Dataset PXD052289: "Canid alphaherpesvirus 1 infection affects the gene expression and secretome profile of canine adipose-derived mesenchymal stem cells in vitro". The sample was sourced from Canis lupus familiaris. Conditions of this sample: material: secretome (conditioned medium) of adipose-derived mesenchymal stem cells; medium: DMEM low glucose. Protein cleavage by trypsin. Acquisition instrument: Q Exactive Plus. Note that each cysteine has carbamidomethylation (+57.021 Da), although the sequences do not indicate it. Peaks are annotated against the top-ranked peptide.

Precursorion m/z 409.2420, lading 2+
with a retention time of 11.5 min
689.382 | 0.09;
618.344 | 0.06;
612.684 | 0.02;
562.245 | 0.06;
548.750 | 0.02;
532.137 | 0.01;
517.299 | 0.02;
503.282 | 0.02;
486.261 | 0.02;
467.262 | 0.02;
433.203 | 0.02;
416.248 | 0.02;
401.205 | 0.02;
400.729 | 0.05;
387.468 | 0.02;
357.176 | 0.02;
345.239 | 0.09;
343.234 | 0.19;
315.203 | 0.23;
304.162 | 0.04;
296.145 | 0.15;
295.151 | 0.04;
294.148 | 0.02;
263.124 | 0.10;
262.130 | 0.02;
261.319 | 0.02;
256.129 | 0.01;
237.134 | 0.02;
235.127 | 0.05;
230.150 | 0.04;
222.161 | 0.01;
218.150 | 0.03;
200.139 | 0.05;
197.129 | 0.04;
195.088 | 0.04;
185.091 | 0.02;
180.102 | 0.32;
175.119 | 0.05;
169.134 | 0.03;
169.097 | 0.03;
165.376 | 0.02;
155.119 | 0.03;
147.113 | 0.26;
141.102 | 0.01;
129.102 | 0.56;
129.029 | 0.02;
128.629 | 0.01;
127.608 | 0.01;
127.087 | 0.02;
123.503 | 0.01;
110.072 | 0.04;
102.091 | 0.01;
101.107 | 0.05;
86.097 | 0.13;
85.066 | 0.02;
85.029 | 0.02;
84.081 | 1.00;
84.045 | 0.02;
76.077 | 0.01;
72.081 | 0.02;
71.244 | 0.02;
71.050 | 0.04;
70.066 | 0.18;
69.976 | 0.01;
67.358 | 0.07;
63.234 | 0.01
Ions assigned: 70.07 = P immonium, 84.08 = K-NH3 immonium, 101.11 = a1, 129.10 = y1-H2O, 147.11 = y1, 200.14 = b2, 218.15 = y2, 315.20 = y3, 400.73 = precursor-NH3 2+, 401.21 = int(TTTP), 416.25 = y4, 503.28 = b5, 517.30 = y5, 618.34 = y6, 689.38 = y7
Likeliest peptide: KATTTPAK
P(correct): 0.99
Molecular formula: C35H64N10O12
Error: -1.3 ppm
Share of listed intensity explained: 56%
Backbone bonds with an ion: 7 of 7